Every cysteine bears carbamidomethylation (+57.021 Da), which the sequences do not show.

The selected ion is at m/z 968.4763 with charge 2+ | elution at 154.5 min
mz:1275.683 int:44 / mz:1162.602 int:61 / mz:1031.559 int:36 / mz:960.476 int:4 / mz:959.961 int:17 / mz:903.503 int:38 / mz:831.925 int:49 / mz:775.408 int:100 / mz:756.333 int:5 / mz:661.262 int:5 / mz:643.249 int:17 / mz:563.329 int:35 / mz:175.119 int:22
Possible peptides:
  TGDGCGLLMQKPDQFLR (prob. 99%)
Modifications: only the fixed ones; Chemical formula: C82H134N24O26S2; Precursor mass error: +2.0 ppm; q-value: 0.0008; Protein's organism: Pseudomonas putida; Residues the ladder does not order: T1-D3, G4-L7, P12-D13, Q14-L16
Annotation:
mz:1275.683 int:44 y(10) / mz:1162.602 int:61 y(9) / mz:1031.559 int:36 y(8) / mz:960.476 int:4 unknown / mz:959.961 int:17 precursor-NH3^2+ / mz:903.503 int:38 y(7) / mz:831.925 int:49 y(14)^2+ / mz:775.408 int:100 y(6) / mz:756.333 int:5 b(8)-H2O / mz:661.262 int:5 b(7) / mz:643.249 int:17 b(7)-H2O / mz:563.329 int:35 y(4) / mz:175.119 int:22 y(1)

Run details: Taxonomy: Pseudomonas putida KT2440. Conditions of this sample: strain: PaW85 (KT2440 isogenic); material: whole cells; genotype: truA deletion; medium: M9 glucose + casamino acids; time: mid-log phase. The enzyme used for digestion was trypsin. Instrument: LTQ Orbitrap XL.